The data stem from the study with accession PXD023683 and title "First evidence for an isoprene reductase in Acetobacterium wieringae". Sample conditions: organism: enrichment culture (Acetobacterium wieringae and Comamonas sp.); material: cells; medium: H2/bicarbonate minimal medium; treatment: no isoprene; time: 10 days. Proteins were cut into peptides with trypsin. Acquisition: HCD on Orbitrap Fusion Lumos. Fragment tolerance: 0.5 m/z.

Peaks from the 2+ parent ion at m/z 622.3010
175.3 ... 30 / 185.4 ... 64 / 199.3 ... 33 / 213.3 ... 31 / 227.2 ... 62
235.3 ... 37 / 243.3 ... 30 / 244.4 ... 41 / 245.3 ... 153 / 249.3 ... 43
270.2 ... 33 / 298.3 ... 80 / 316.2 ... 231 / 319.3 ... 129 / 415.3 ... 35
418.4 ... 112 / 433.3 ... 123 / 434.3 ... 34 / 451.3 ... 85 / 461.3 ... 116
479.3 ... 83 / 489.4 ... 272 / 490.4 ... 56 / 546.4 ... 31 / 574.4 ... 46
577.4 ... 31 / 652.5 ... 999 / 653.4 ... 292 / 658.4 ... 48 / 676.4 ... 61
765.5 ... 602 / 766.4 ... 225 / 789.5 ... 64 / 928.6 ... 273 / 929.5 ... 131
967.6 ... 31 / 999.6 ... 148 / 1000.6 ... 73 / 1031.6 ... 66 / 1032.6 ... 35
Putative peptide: EDAYIYAVGSR
How sure: near certain, 99%
Runners-up: none
Elemental formula: C55H82N14O19
Explained intensity: 80%
Backbone bonds with an ion: 8 of 10
Precursor neutral mass: 1242.587 Da
What each peak is: 175.3 = y1 | 227.2 = b2-H2O | 298.3 = b3-H2O | 316.2 = b3 | 319.3 = y3 | 418.4 = y4 | 451.3 = a4 | 461.3 = b4-H2O | 479.3 = b4 | 489.4 = y5 | 490.4 = y5+i | 574.4 = b5-H2O | 652.5 = y6 | 653.4 = y6+i | 765.5 = y7 | 766.4 = y7+i | 928.6 = y8 | 929.5 = y8+i | 999.6 = y9 | 1000.6 = y9+i